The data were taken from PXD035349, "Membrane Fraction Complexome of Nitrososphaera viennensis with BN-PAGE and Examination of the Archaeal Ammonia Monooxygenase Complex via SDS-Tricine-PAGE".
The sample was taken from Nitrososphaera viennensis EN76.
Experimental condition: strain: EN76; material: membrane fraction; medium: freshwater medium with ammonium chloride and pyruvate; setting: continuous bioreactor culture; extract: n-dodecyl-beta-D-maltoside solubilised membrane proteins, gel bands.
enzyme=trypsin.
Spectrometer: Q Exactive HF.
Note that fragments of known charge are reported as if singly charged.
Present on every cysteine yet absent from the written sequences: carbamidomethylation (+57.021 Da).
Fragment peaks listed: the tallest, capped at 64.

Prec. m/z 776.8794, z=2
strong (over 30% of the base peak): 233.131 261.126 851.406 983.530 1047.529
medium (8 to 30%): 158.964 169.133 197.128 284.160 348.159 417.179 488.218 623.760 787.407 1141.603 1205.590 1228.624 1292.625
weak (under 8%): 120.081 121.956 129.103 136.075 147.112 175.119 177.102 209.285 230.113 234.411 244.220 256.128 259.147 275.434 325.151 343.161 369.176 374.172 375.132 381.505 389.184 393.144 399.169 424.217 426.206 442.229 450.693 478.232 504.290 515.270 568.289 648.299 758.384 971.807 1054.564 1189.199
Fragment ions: imm(F) (120.081); y1 (175.119); b2-CH4SO (197.128); a2 (233.131); int SAP (256.128); b2 (261.126); b3-CH4SO (284.160); int SSAP (343.161); b3 (348.159); b4-H2O (417.179); y7++ (426.206); b5-CH4SO (442.229); b5-H2O (488.218); y4-CH4SO (504.290); y4 (568.289); y7-CH4SO (787.407); y7 (851.406); y9-CH4SO (983.530); y9 (1047.529); y10-CH4SO (1054.564); y11-CH4SO (1141.603); y11 (1205.590); y12-CH4SO (1228.624); y12 (1292.625)
Interpretation: M[Oxidation]ISSAPVPADFVM[Oxidation]R
Certainty: 90%
Modifications: oxidation on M1 and oxidation on M13
Calculated mass: 1551.7425 Da
Precursor mass error: +1.1 ppm
Bonds covered: 6 of 13
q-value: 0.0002
Protein match: Uncharacterized protein (NVIE_023940, A0A060HNA3)
Organism: Nitrososphaera viennensis
Precursor neutral mass: 1551.744 Da